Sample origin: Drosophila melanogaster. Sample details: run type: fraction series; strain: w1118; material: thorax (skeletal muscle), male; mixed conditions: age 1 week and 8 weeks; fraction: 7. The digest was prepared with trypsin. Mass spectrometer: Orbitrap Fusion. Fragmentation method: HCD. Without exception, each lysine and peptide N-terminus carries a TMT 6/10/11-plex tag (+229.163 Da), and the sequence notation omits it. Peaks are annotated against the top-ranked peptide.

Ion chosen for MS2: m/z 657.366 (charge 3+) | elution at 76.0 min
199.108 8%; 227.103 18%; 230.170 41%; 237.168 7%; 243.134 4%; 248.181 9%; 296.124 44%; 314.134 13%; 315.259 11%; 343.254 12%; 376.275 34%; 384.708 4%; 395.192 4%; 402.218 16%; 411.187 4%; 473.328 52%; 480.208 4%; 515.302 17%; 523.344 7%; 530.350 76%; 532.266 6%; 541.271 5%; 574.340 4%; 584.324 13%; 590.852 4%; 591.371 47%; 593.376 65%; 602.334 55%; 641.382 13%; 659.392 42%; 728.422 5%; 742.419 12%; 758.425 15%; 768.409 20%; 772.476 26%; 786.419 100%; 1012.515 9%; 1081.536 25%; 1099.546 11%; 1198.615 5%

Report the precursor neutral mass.
The calculation (m/z − 1.00728) × 3 returns 1969.076 Da.

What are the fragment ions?
786.419 is b6; 530.350 is y3; 602.334 is b4; 473.328 is y2; 296.124 is internal SPE-18; 659.392 is y4; 230.170 is tag ion; 376.275 is y1; 772.476 is y5; 1081.536 is b9-18; 768.409 is b6-18; 227.103 is internal PE; 515.302 is b3; 402.218 is b2; 758.425 is a6; 314.134 is internal SPE; 584.324 is b4-18; 641.382 is y4-18; 1099.546 is b9; 1012.515 is b8; 199.108 is internal PE-28; 237.168 is y2^2; 1198.615 is b10; 243.134 is internal LE; 574.340 is a4; 411.187 is internal PSPE

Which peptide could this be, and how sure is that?
- GDISPSPESVLEGPK - 0.99